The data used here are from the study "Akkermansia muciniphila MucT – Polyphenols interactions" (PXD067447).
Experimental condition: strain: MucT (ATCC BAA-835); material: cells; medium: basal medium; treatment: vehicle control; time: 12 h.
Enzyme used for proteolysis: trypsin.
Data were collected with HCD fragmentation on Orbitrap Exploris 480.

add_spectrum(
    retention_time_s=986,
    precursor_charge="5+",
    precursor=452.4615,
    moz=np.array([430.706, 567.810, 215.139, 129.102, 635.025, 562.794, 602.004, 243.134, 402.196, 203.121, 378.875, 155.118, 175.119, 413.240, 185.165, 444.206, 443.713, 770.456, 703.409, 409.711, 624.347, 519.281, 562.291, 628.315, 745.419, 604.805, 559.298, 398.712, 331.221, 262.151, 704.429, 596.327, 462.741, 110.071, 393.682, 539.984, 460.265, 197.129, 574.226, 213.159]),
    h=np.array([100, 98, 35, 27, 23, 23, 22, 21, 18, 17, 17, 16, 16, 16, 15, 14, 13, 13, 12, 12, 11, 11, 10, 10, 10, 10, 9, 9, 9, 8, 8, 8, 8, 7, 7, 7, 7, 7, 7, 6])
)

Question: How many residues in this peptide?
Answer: 20 residues long.

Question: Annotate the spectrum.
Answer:
110.071	imm(H)
175.119	y1
185.165	IV-CO internal
213.159	IV internal
215.139	a2
243.134	b2
331.221	y2
378.875	y10 3+
398.712	y7 2+
413.240	EIVA internal
462.741	y8 2+
519.281	y9 2+
539.984	y14 3+
559.298	y10-NH3 2+
567.810	y10 2+
602.004	y16 3+
624.347	y11 2+
635.025	y17 3+
745.419	y13 2+

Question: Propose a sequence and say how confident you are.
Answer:
#1 LEIVADKNKIPLQHEAAGRR (prob. 0.99)

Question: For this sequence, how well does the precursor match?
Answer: The calculated m/z comes out at 452.4604, for an error of +2.5 ppm.

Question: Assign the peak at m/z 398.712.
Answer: m/z 398.712 corresponds to y7 2+, i.e. the last 7 residues (HEAAGRR), charge 2+.

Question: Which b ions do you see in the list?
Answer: b2.

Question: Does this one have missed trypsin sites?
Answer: Missed cleavages: 3; C-terminal to K7, K9 and R19.